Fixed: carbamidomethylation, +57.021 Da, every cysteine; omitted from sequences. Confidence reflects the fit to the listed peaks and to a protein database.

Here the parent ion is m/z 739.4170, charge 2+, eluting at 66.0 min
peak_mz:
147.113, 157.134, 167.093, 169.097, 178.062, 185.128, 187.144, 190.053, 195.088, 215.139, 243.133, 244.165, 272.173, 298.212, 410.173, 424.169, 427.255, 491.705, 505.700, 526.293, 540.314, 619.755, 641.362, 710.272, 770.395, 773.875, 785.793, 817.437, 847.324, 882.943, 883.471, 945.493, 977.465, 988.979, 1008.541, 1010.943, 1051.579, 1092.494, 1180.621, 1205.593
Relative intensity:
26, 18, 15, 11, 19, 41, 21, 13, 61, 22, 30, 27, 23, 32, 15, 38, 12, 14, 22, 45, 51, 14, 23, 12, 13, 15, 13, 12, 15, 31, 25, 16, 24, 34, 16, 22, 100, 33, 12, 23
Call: ALLEPALETPPQAK (0.99)
Modifications: none
Formula: C67H112N16O21
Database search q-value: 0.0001
Ions assigned:
- y(1) +K, 147.113
- y(5), 540.314
- y(6) +T, 641.362
- y(10), 1051.579
- y(10)++, 526.293
- y(11) +E, 1180.621
- b(2) +AL, 185.128
- b(3) +L, 298.212
- b(4) +E, 427.255
- a(2), 157.134

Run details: Biological source: Bos taurus. Sample details: material: testes parenchyma. Protease for the digest: trypsin. Note that the data were acquired on Q Exactive with HCD fragmentation.